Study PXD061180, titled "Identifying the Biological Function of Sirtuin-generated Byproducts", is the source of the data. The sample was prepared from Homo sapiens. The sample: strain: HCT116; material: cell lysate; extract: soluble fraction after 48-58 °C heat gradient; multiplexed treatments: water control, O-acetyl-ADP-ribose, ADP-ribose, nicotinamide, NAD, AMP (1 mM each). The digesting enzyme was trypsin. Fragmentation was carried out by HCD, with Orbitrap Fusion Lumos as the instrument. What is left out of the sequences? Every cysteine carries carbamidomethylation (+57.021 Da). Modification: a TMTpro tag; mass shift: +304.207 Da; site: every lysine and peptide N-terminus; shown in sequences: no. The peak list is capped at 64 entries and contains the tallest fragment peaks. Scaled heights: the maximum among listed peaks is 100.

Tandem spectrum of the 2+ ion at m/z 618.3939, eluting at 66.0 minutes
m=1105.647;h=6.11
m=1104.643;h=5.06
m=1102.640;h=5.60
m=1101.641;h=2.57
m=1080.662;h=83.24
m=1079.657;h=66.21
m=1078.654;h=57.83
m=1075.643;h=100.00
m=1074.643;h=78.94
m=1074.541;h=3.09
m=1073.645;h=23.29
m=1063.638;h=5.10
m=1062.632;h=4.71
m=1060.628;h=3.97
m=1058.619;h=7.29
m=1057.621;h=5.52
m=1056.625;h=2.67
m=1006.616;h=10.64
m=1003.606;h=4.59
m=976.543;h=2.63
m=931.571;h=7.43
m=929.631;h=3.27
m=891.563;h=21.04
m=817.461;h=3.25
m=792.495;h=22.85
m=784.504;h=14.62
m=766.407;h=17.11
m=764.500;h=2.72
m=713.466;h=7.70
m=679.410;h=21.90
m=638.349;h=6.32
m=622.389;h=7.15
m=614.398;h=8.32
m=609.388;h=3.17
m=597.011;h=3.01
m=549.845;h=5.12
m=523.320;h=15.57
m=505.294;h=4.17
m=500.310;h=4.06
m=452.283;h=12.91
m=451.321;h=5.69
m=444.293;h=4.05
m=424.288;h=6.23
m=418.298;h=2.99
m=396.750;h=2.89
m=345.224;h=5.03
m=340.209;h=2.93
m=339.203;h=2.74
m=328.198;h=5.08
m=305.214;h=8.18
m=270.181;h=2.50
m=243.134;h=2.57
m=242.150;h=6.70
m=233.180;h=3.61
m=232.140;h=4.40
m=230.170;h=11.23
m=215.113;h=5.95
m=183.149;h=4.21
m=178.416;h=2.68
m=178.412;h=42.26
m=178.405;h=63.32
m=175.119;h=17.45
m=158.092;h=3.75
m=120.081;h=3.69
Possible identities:
#1 FAVGIVIGR	0.99
PTMs: only the fixed ones
Chemical formula: C52[13C]7H99N13[15N]2O13
Monoisotopic mass: 1234.7722 Da
Precursor mass error: +0.8 ppm
Explained intensity: 23%
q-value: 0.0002
Order not fixed by the main ion series: none
Explained peaks: 792.50 b5 | 679.41 b4 | 891.56 b6 | 175.12 y1 | 523.32 b2 | 784.50 y8 | 452.28 b1 | 614.40 y6 | 305.21 tag ion | 713.47 y7 | 622.39 b3 | 424.29 a1 | 215.11 y2-NH3 | 328.20 y3-NH3 | 345.22 y3 | 232.14 y2 | 444.29 y4 | 158.09 y1-NH3 | 120.08 imm(F) | 609.39 p-H2O^2+ | 764.50 a5 | 270.18 int VGI